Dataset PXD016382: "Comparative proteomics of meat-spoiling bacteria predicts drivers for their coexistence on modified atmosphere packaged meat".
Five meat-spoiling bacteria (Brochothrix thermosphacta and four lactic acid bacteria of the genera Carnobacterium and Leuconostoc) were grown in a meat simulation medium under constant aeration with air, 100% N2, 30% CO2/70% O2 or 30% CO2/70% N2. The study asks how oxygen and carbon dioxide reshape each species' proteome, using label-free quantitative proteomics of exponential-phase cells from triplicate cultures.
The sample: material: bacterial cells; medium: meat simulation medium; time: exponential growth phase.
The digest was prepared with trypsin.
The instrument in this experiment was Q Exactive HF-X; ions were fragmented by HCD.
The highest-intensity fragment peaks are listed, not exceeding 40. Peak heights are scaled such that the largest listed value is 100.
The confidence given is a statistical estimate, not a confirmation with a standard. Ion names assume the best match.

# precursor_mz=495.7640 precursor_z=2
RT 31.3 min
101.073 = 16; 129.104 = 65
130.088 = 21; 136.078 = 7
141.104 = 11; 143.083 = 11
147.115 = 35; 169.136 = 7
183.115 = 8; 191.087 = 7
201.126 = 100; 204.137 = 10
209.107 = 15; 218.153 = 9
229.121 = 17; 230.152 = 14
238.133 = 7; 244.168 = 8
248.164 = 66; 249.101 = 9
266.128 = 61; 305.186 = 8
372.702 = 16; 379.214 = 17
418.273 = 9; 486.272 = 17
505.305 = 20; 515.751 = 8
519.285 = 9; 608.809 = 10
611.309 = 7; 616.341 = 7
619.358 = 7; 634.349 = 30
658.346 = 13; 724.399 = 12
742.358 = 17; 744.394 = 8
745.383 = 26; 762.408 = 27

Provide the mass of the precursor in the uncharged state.
Neutral mass: 989.513 Da; formula: (m/z − 1.00728) × 2.

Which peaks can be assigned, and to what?
147.12 y1, 248.16 y2, 418.27 y4, 505.31 y5, 634.35 y6, 762.41 y7, 229.12 b2, 129.10 y1-H2O, 130.09 y1-NH3, 230.15 y2-H2O, 616.34 y6-H2O, 744.39 y7-H2O, 745.38 y7-NH3, 372.70 y7-H2O(2+), 201.13 a2, 101.07 Imm-Q

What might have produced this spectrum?
DLQESGITK (prob. 99%)

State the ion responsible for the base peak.
m/z 201.126 is due to a2, that is, the first 2 residues (DL), charge 1+, minus CO.

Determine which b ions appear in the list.
b2.

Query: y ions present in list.
y1, y2, y4, y5, y6 and y7.

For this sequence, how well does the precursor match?
Theoretical m/z 495.7587; mass error +10.6 ppm.